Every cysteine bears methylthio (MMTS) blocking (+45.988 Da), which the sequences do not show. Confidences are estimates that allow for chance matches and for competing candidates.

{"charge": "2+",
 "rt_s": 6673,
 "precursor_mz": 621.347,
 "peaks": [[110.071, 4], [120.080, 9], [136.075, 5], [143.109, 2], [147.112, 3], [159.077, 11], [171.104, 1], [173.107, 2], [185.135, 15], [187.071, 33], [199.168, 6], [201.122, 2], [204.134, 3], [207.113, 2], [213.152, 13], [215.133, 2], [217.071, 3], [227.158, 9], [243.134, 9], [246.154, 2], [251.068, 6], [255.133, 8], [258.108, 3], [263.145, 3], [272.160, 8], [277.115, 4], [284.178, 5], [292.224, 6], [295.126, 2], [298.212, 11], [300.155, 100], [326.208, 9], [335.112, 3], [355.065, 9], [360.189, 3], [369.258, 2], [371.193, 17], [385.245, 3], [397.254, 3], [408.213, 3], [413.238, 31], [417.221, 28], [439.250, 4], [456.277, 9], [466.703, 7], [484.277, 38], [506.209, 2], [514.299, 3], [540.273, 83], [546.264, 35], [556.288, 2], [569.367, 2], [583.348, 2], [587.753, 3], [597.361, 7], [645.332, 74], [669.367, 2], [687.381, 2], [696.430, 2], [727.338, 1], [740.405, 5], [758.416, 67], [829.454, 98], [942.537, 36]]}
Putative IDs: {"DALLAIVEGNRA": "near certain"}
Modified residues: none
Formula: C53H92N16O18
Calculated mass: 1240.6776 Da
Share of listed intensity explained: 67%
Backbone bonds with an ion: 8 of 11
Source protein: Annexin (HPBE_LOCUS26498, A0A183GUX9)
Protein positions: 175-186
Taxon: Heligmosomoides polygyrus
Residues whose order the peaks leave open: D1-A2, G9-N10, R11-A12
Annotation:
* 159.077 = a2
* 187.071 = b2
* 246.154 = y2
* 272.160 = a3
* 298.212 = internal-ALL
* 300.155 = b3
* 385.245 = a4
* 413.238 = b4
* 417.221 = y4
* 484.277 = b5
* 546.264 = y5
* 569.367 = a6
* 597.361 = b6
* 645.332 = y6
* 696.430 = b7
* 740.405 = y7-H2O
* 758.416 = y7
* 829.454 = y8
* 942.537 = y9

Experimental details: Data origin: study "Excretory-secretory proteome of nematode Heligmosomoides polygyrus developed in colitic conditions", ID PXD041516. The analysed material came from Heligmosomoides polygyrus bakeri. Sample details: material: excretory-secretory products; time: L4 stage (6 days post infection). Proteolytic enzyme: trypsin. Which instrument? LTQ Orbitrap Elite.